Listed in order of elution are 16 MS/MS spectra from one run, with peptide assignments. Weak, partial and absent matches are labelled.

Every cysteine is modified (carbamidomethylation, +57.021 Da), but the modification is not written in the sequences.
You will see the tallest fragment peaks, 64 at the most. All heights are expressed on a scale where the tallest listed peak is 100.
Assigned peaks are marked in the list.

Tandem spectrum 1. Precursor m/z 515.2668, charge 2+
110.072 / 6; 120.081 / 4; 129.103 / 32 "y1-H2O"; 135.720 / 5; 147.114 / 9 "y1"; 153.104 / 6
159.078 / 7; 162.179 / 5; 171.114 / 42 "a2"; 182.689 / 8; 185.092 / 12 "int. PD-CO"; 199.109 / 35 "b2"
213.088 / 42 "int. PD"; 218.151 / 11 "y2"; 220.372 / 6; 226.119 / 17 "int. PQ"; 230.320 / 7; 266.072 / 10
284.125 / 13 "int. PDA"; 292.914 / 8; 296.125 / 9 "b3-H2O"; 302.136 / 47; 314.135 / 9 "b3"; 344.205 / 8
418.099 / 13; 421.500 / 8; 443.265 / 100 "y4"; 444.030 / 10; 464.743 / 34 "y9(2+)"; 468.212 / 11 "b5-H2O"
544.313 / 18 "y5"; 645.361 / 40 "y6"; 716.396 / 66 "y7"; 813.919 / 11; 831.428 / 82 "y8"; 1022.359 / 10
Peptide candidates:
1. TPDATTPQAK, probability 99%
Source protein: Tyrosine 3-monooxygenase (TH, P07101) | Organism: Homo sapiens | Precursor neutral mass: 1028.519 Da

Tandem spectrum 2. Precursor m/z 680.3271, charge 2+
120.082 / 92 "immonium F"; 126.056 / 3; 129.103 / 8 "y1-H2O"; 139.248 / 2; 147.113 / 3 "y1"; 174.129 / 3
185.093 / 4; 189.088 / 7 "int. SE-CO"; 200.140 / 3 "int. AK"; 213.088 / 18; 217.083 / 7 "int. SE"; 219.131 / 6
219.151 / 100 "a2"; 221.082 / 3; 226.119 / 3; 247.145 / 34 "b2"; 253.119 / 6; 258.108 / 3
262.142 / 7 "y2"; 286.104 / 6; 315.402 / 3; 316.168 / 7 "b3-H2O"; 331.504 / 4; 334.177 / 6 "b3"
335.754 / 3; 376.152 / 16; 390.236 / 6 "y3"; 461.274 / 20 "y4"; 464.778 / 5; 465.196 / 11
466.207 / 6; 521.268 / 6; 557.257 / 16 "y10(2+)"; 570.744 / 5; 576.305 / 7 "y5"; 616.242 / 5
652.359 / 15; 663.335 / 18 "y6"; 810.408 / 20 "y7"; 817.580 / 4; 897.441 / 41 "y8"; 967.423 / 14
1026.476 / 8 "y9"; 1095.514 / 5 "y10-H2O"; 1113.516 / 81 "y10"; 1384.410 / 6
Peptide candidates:
1. FVSESFSDAKDK, probability 99%
Source protein: Tyrosine 3-monooxygenase (TH, P07101) | Organism: Homo sapiens | Precursor neutral mass: 1358.640 Da

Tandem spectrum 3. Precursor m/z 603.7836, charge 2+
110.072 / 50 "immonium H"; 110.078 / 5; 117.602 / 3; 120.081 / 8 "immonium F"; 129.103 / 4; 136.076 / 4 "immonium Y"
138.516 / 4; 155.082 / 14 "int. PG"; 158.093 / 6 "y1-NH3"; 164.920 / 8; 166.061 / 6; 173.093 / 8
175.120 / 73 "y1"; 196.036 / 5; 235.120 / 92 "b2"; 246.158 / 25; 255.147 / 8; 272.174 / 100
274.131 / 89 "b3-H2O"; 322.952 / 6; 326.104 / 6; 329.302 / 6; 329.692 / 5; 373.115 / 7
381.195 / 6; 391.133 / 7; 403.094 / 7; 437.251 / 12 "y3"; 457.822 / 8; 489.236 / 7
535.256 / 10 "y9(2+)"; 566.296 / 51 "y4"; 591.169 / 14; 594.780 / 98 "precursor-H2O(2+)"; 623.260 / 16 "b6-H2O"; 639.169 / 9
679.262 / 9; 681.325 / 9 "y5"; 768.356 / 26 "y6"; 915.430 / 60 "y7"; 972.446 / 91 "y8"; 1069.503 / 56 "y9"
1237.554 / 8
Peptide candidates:
1. HPGFSDQ(deam)VYR, probability 99%
Source protein: Tyrosine 3-monooxygenase (TH, P07101) | Organism: Homo sapiens | Precursor neutral mass: 1205.553 Da

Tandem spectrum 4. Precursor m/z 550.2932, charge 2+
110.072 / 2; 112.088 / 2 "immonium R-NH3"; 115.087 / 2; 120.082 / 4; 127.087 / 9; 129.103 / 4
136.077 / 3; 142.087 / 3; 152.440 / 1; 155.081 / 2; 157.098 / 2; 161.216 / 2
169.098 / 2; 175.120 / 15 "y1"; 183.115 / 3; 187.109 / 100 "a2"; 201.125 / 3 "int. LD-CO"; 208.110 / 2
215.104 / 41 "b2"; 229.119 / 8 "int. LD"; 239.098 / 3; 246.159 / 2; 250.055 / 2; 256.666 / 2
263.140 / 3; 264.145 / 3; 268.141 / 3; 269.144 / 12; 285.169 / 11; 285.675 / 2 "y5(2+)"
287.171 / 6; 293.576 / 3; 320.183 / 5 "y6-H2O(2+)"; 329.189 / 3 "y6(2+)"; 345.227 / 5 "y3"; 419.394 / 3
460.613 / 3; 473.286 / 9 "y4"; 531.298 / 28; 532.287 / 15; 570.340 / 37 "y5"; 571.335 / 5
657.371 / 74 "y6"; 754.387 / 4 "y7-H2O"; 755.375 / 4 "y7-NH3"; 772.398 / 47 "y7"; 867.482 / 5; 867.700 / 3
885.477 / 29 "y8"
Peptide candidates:
1. DVLDSPQAVR, probability 99%
Source protein: Tyrosine 3-monooxygenase (TH, P07101) | Organism: Homo sapiens | Precursor neutral mass: 1098.572 Da

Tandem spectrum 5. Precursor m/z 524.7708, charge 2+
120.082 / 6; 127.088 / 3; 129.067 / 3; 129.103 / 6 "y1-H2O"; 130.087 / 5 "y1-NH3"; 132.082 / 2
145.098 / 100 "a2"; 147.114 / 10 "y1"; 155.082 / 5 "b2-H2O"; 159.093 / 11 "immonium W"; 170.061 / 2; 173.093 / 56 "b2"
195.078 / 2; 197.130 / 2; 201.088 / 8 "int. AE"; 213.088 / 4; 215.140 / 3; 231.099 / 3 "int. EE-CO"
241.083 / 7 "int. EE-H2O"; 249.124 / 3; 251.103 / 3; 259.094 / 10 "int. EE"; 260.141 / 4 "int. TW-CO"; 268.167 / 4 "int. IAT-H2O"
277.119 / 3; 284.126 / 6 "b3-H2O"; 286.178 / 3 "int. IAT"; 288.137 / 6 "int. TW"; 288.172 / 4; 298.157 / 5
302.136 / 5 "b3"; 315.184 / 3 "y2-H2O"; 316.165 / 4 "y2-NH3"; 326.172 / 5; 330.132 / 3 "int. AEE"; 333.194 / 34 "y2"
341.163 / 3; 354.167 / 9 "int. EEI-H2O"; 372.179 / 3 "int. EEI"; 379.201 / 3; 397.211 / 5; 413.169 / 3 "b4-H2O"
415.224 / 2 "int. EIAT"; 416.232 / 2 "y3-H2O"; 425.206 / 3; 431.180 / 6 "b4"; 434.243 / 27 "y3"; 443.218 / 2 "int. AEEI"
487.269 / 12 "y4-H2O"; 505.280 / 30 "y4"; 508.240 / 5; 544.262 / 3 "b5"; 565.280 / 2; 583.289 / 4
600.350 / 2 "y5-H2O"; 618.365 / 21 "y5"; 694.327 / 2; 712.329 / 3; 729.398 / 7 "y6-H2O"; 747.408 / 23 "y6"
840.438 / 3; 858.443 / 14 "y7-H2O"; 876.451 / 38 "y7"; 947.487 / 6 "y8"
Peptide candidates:
1. TAEEIATWK, probability 99%
Source protein: Tyrosine 3-monooxygenase (TH, P07101) | Organism: Homo sapiens | Precursor neutral mass: 1047.527 Da

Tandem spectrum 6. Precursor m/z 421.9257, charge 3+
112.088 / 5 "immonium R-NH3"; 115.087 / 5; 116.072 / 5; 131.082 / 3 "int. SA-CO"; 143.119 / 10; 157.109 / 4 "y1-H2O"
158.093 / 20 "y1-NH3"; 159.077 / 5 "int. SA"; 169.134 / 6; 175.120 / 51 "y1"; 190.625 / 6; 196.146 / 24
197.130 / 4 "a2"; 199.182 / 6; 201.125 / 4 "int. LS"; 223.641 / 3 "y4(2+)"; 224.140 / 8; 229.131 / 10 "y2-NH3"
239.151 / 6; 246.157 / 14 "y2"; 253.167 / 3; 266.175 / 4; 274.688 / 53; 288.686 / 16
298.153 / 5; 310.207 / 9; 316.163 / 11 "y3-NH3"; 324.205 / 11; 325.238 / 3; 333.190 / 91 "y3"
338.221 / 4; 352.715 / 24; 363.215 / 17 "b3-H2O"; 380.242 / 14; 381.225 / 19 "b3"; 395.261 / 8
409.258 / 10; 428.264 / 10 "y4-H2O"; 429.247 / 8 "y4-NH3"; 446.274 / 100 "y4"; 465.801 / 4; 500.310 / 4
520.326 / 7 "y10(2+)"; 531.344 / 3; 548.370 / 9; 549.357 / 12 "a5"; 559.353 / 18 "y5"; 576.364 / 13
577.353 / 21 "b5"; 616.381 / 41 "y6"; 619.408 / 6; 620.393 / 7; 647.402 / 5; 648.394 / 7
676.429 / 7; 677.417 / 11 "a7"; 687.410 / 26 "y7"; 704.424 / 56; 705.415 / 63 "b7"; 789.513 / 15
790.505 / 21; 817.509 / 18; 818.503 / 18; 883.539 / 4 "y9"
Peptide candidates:
1. (pyro)-QLRPVAGLLSAR, probability 99%
Source protein: Tyrosine 3-monooxygenase (TH, P07101) | Organism: Homo sapiens | Precursor neutral mass: 1262.755 Da

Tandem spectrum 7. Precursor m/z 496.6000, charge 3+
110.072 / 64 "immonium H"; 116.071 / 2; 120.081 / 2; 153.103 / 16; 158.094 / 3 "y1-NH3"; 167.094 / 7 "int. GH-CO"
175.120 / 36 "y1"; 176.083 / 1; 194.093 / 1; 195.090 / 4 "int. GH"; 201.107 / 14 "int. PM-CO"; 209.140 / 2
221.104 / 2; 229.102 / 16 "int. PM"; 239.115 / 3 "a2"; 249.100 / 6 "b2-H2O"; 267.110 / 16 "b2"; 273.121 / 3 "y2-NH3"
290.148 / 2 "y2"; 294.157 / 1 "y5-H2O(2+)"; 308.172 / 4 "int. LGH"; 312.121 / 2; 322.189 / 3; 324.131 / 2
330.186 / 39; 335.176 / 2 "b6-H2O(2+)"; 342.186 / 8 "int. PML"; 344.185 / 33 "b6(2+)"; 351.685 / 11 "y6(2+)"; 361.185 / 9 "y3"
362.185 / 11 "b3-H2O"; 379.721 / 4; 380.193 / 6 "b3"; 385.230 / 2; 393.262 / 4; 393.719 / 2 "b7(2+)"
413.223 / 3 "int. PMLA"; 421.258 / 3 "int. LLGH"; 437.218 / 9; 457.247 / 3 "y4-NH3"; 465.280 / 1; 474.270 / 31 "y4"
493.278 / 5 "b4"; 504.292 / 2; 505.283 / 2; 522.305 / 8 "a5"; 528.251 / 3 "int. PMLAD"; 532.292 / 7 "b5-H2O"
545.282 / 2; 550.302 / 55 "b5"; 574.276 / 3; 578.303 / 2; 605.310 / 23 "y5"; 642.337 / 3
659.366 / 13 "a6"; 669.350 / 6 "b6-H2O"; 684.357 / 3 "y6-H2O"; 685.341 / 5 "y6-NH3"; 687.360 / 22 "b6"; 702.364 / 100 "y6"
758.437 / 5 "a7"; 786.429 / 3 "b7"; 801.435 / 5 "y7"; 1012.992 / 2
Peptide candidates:
1. HELLGHVPMLADR, probability 99%
Source protein: Tyrosine 3-monooxygenase (TH, P07101) | Organism: Homo sapiens | Precursor neutral mass: 1486.778 Da

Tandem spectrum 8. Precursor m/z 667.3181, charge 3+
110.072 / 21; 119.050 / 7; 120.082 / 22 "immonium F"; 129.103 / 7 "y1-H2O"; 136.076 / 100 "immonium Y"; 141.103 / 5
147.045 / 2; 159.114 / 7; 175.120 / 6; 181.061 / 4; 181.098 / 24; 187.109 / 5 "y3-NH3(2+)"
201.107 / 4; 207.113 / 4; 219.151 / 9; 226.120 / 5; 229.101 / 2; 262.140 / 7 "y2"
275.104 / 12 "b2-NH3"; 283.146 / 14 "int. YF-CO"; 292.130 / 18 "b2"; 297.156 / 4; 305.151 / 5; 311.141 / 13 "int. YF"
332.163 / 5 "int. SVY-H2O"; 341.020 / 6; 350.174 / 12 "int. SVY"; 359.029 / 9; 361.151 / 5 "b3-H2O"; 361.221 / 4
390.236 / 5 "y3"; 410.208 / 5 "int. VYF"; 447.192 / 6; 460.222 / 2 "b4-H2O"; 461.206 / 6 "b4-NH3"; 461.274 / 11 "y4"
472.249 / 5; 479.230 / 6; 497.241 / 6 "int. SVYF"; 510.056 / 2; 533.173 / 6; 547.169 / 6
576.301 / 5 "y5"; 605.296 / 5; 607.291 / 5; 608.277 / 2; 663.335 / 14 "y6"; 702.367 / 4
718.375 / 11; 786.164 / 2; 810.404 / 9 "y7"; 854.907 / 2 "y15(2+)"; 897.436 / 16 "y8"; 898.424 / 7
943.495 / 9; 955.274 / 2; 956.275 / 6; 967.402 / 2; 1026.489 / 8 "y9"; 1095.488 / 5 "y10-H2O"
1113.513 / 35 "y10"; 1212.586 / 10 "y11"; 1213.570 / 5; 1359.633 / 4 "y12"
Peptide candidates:
1. YQSVYFVSESFSDAKDK, probability 99%
Source protein: Tyrosine 3-monooxygenase (TH, P07101) | Organism: Homo sapiens | Precursor neutral mass: 1998.932 Da

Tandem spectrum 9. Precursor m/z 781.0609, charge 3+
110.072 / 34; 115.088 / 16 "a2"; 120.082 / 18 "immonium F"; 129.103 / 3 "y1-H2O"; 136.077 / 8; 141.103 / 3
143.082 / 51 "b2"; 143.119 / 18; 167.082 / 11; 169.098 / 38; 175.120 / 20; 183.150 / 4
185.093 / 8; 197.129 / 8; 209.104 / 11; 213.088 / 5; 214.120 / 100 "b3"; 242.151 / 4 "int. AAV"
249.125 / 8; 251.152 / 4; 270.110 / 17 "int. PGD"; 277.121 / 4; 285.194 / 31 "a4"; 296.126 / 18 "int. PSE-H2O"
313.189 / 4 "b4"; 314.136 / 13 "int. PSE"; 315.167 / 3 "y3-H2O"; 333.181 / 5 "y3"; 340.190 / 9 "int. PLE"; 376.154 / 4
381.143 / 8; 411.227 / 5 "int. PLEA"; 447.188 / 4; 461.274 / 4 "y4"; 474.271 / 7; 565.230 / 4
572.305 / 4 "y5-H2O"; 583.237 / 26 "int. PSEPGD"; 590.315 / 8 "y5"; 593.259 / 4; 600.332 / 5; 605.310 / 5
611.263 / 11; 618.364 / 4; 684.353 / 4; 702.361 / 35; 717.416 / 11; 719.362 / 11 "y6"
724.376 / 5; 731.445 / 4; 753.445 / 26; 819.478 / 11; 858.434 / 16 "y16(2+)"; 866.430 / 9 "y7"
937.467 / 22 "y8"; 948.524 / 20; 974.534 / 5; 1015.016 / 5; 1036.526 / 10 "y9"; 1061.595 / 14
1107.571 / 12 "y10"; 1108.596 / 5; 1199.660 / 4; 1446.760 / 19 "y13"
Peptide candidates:
1. AAAVPSEPGDPLEAVAFEEKEGK, probability 99%
Source protein: Tyrosine 3-monooxygenase (TH, P07101) | Organism: Homo sapiens | Precursor neutral mass: 2340.161 Da

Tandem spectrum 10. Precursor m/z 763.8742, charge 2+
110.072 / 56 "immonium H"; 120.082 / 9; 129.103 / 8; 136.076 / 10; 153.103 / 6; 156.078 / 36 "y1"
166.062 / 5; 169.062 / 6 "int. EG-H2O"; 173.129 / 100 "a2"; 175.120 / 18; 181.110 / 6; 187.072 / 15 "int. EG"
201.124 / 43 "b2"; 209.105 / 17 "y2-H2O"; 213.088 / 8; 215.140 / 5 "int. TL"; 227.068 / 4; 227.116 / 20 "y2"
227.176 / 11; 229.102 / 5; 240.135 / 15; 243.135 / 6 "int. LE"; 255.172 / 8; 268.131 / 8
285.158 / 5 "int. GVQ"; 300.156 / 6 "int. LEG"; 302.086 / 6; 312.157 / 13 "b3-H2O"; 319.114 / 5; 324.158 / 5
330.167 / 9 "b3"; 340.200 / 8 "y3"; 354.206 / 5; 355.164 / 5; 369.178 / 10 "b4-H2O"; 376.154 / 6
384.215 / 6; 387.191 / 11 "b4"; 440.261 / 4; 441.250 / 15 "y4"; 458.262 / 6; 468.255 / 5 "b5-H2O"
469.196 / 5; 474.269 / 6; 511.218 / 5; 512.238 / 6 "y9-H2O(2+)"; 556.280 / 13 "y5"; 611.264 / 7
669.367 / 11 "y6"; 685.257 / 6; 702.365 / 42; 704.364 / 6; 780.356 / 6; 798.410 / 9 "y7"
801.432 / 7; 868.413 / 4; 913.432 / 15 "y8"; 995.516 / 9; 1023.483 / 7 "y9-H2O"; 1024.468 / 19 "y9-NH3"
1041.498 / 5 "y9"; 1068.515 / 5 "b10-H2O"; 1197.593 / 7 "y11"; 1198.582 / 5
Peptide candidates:
1. SLEGVQDELDTLAH, probability 99%
Source protein: Tyrosine 3-monooxygenase (TH, P07101) | Organism: Homo sapiens | Precursor neutral mass: 1525.734 Da

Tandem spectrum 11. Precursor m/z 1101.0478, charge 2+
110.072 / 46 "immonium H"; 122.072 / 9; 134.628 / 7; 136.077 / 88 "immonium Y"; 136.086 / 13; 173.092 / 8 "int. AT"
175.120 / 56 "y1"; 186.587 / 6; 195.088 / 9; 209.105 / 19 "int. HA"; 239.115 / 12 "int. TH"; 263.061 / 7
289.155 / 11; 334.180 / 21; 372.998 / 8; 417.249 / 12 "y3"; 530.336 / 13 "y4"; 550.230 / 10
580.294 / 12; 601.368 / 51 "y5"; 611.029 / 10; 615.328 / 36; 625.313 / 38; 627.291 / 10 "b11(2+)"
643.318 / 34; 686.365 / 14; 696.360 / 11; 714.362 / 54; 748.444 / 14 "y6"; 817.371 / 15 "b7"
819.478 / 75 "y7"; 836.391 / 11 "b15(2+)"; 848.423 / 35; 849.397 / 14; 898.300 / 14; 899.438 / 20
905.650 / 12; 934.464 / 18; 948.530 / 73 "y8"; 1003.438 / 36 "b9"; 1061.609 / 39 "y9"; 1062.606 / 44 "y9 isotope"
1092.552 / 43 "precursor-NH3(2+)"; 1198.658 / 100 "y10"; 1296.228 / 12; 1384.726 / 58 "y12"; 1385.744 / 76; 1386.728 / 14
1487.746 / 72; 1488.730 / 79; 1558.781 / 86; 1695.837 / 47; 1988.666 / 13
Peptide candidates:
1. LYATHACGEHLEAFALLER, probability 99%
Source protein: Tyrosine 3-monooxygenase (TH, P07101) | Organism: Homo sapiens | Precursor neutral mass: 2200.081 Da

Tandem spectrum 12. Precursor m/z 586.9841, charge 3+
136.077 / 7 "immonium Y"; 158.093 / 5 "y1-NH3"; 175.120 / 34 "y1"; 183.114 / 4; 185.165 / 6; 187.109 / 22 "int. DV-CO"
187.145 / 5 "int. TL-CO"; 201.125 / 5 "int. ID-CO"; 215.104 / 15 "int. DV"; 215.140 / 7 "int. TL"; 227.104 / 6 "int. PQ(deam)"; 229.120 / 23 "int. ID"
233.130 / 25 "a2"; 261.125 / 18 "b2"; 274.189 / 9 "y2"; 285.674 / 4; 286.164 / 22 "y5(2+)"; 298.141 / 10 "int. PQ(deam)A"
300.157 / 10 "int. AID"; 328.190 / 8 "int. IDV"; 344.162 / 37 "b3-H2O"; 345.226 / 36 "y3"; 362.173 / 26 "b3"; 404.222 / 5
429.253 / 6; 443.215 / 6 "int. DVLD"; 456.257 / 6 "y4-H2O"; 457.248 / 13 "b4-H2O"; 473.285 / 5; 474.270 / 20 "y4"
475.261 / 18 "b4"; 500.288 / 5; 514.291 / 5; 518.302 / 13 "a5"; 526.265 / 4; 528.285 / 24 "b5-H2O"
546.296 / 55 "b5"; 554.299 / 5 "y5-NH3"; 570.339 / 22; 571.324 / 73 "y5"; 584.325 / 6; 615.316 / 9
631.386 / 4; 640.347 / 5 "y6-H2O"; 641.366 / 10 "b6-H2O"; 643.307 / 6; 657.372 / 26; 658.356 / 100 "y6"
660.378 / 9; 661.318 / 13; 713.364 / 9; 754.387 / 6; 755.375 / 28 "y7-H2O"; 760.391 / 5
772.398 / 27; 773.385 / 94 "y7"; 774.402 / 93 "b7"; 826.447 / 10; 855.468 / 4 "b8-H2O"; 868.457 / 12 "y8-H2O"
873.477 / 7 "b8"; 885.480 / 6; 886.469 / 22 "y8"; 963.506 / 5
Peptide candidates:
1. PYTLAIDVLDSPQ(deam)AVR, probability 99%
Source protein: Tyrosine 3-monooxygenase (TH, P07101) | Organism: Homo sapiens | Precursor neutral mass: 1757.930 Da

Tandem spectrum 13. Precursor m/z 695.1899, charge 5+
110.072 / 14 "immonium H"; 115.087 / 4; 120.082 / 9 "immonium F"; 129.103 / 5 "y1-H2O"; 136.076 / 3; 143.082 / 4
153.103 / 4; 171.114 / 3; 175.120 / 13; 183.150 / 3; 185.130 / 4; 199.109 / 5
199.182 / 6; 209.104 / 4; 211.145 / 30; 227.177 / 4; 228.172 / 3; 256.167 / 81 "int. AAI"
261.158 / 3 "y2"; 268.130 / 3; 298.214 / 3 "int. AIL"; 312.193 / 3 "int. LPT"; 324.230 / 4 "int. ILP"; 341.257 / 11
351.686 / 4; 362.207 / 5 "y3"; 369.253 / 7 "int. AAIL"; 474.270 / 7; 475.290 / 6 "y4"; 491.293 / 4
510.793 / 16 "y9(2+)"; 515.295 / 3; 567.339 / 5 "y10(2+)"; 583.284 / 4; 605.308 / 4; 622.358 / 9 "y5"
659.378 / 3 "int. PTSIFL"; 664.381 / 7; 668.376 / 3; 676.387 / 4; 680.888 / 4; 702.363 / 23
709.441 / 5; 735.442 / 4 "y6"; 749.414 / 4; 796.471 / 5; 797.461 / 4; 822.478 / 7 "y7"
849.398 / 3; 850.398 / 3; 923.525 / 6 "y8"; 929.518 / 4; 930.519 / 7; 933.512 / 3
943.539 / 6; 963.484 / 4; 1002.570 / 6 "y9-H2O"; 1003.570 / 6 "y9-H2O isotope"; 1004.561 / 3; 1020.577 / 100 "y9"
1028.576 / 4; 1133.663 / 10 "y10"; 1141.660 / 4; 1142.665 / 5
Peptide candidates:
1. (ac)-ADLPSNHVIDRWLGEPIKAAILPTSIFLTNK, probability 90%
Source protein: Protein arginine N-methyltransferase 5 (PRMT5, O14744) | Organism: Homo sapiens | Precursor neutral mass: 3470.913 Da

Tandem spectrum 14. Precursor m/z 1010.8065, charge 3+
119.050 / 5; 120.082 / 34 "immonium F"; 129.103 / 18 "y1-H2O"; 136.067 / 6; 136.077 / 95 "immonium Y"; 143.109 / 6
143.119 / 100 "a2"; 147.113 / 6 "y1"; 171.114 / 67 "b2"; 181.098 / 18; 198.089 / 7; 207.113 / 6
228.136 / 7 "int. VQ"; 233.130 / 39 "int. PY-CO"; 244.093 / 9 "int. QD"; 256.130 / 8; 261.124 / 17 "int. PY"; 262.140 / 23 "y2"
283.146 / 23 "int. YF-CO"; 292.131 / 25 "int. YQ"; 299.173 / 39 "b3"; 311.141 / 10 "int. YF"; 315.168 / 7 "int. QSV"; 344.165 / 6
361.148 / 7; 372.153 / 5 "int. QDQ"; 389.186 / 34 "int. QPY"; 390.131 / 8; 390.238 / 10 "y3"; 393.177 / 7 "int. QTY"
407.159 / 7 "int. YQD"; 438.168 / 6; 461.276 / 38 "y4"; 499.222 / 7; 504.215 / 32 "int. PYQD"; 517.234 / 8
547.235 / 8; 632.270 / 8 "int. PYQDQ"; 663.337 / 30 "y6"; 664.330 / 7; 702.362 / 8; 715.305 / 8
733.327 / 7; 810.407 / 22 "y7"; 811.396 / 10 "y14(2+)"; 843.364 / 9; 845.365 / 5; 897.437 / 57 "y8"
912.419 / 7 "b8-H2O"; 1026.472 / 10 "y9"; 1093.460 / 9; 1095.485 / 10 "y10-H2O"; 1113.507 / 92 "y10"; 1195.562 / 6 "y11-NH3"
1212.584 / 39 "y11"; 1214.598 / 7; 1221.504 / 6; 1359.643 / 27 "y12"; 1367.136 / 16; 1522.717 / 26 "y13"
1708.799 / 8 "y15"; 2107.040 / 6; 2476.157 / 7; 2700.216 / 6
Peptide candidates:
1. AVQPYQDQTYQSVYFVSESFSDAKDK, probability 99%
Source protein: Tyrosine 3-monooxygenase (TH, P07101) | Organism: Homo sapiens | Precursor neutral mass: 3029.398 Da

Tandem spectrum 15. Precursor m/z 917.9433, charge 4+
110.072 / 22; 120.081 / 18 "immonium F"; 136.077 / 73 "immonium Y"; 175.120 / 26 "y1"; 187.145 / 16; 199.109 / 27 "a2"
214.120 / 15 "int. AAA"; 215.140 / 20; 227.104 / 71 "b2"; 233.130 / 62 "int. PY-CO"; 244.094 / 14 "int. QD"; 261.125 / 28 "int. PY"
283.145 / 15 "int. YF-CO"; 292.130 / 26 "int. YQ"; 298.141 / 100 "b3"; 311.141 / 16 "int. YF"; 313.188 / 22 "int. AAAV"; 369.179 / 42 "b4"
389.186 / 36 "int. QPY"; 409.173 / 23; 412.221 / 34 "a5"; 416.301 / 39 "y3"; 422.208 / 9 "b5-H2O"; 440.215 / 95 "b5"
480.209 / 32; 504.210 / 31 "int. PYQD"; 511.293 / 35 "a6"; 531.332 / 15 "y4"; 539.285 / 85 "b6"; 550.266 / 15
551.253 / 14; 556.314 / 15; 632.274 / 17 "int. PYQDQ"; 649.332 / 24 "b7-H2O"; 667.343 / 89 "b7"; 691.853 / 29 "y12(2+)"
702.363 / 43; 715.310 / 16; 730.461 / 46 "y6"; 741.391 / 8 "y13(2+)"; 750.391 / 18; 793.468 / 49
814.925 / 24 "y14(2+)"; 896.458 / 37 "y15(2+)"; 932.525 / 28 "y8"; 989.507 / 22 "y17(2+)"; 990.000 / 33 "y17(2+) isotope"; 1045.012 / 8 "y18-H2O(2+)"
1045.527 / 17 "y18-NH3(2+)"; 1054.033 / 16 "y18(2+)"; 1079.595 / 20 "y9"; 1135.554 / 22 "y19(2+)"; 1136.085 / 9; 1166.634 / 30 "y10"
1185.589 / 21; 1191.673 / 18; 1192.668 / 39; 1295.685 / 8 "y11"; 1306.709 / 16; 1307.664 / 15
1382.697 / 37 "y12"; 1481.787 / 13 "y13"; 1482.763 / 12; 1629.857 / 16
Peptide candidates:
1. PEAAAVQPYQDQTYQ(deam)SVYFVSESFSDAKDKLR, probability 80%
2. PEAAAVQPYQDQ(deam)TYQSVYFVSESFSDAKDKLR, probability 10%
3. PEAAAVQPYQ(deam)DQTYQSVYFVSESFSDAKDKLR, probability 5%
Same sequence; the site is what is uncertain.
Source protein: Tyrosine 3-monooxygenase (TH, P07101) | Organism: Homo sapiens | Precursor neutral mass: 3667.744 Da

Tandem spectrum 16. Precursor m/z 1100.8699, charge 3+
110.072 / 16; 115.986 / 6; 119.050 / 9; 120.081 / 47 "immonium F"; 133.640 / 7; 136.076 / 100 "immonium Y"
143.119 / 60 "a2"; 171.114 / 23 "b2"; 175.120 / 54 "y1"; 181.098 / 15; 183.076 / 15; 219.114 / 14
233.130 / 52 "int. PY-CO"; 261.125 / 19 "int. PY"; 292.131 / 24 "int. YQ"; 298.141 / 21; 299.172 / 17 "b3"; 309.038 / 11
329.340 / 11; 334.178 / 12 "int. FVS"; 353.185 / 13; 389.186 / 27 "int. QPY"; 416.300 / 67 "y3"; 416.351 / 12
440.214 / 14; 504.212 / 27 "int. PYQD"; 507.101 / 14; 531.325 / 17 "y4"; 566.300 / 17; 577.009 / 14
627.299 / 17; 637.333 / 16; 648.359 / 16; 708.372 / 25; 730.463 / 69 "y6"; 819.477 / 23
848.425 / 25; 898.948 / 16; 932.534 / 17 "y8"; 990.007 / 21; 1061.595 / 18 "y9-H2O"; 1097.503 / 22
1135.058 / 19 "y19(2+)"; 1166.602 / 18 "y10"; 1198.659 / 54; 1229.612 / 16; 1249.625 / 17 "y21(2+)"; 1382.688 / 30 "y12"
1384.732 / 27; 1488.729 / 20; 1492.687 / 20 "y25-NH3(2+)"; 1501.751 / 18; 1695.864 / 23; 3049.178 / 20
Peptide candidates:
1. AVQPYQDQTYQSVYFVSESFSDAKDKLR picked at isotope +1, probability 85%
2. other, probability 15%
Source protein: Tyrosine 3-monooxygenase (TH, P07101) | Organism: Homo sapiens | Precursor neutral mass: 3299.588 Da (M+1 peak)

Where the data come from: The analysed material came from Homo sapiens. Fragmentation used: HCD.